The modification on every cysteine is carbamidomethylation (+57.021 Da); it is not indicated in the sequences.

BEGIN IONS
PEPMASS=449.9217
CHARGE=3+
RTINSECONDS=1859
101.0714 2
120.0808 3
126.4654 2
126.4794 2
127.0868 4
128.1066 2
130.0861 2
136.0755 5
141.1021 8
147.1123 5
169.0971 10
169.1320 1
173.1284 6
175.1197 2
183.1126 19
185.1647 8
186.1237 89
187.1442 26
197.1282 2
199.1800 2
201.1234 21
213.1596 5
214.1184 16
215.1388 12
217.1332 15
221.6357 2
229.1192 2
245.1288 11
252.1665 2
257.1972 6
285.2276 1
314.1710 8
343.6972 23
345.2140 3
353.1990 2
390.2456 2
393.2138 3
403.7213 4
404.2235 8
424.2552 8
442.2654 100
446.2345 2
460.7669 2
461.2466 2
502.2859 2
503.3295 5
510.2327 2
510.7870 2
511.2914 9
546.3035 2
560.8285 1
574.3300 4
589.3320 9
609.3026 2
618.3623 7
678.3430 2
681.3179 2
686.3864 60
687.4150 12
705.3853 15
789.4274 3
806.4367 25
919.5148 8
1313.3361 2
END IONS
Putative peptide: EVVTLTSDLSRK
Confidence: very strong
Lower-ranked matches: none
Formula: C57H102N16O21; Monoisotopic mass: 1346.7405 Da; Intensity explained: 16%; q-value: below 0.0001; From protein: Uncharacterized protein (SMACR_01267, A0A8S9A063); Species: Sordaria macrospora; Observed mass: 1346.743 Da; Residues the ladder does not order: E1-V2, S10-R11
Fragment matches: 147.1123 -> y1, 390.2456 -> y3, 503.3295 -> y4, 252.1665 -> y4²⁺, 618.3623 -> y5, 705.3853 -> y6, 353.1990 -> y6²⁺, 806.4367 -> y7, 403.7213 -> y7²⁺, 919.5148 -> y8, 510.7870 -> y9²⁺, 229.1192 -> b2, 130.0861 -> y1-NH3, 201.1234 -> a2
Probably mixed in: NVPFPPTK, charge 2, m/z 450.25; its peaks: 214.1184 -> b2, 345.2140 -> y3, 442.2654 -> y4, 589.3320 -> y5, 686.3864 -> y6

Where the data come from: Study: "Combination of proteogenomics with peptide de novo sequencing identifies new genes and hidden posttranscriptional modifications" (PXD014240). Sample: Sordaria macrospora. Digestion was done with trypsin.